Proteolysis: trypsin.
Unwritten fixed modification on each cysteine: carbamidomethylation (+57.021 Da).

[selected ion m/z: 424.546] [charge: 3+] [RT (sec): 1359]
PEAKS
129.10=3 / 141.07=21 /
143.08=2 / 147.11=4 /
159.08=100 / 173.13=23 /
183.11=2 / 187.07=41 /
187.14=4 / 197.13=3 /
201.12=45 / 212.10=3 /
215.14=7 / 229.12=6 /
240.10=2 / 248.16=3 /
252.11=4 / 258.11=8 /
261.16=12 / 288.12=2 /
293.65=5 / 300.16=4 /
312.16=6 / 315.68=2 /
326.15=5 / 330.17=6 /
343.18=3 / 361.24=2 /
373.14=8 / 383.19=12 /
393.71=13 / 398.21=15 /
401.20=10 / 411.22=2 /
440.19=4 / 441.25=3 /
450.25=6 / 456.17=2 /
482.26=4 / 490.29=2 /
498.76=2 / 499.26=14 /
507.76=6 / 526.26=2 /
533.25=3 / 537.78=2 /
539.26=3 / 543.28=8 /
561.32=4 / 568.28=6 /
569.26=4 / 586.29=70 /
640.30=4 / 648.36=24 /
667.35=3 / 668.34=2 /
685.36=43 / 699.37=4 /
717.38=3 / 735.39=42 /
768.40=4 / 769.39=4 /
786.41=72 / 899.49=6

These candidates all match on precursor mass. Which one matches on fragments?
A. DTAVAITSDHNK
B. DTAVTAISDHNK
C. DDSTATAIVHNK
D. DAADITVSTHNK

DAADITVSTHNK, listed as D. b and y ion matches: 4 for A, 4 for B, 3 for C and 17 for D.

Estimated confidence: confident, 99%
Peak labels: 147.11 y1, 261.16 y2, 398.21 y3, 499.26 y4, 586.29 y5, 293.65 y5^2, 685.36 y6, 343.18 y6^2, 786.41 y7, 393.71 y7^2, 899.49 y8, 450.25 y8^2, 507.76 y9^2, 543.28 y10^2, 187.07 b2, 258.11 b3, 373.14 b4, 129.10 y1-H2O, 568.28 y5-H2O, 667.35 y6-H2O, 768.40 y7-H2O, 769.39 y7-NH3, 441.25 y8-H2O^2, 498.76 y9-H2O^2, 240.10 b3-H2O, 569.26 b6-H2O, 159.08 a2, 143.08 int(AA), 173.13 int(TV-CO), 183.11 int(TV-H2O), 187.14 int(IT-CO), 197.13 int(IT-H2O), 201.12 int(TV), 215.14 int(IT), 229.12 int(DI), 252.11 int(HN), 300.16 int(ADI), 312.16 int(DIT-H2O), 326.15 int(STH), 330.17 int(DIT), 401.20 int(ADIT), 440.19 int(STHN)